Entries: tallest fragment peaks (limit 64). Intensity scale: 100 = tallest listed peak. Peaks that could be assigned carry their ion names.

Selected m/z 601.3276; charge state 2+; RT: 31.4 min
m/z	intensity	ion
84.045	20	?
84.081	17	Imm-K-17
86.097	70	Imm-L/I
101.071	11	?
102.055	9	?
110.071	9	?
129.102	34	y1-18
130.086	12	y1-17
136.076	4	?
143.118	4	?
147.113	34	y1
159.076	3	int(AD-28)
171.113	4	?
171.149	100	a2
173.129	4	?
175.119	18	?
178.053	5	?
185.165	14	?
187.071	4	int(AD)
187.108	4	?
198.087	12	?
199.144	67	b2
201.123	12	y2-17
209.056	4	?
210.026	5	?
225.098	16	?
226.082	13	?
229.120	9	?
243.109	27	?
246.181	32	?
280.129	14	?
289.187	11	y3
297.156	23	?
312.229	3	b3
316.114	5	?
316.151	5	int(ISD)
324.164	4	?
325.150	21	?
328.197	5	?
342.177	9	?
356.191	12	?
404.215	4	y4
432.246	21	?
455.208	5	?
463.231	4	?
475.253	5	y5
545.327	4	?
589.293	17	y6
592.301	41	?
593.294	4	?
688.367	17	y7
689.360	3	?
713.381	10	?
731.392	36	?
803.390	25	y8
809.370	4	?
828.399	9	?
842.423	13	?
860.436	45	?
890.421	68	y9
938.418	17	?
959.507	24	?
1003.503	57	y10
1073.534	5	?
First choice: VVISDVNADAAK (99%)
Mods: none
Elemental formula: C51H88N14O19
Matched intensity: 50%
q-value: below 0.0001
Protein: Short-chain dehydrogenase/reductase SDR (RAM_17780, A0A9R0NWQ0)
Location: 33-44
Neutral mass: 1200.641 Da
Residues whose order the peaks leave open: none
Probable second peptide in the scan: QNVEEGLGEVK, 2+, precursor 601.30. Ions: 243.11 b2, 246.18 y2, 342.18 b3, 432.25 y4, 545.33 y5, 731.39 y7, 860.44 y8, 959.51 y9

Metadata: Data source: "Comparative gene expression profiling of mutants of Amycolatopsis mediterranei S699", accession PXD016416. Organism: Amycolatopsis mediterranei S699. Conditions of this sample: material: cells. The sample was digested using trypsin. Instrument: Q Exactive.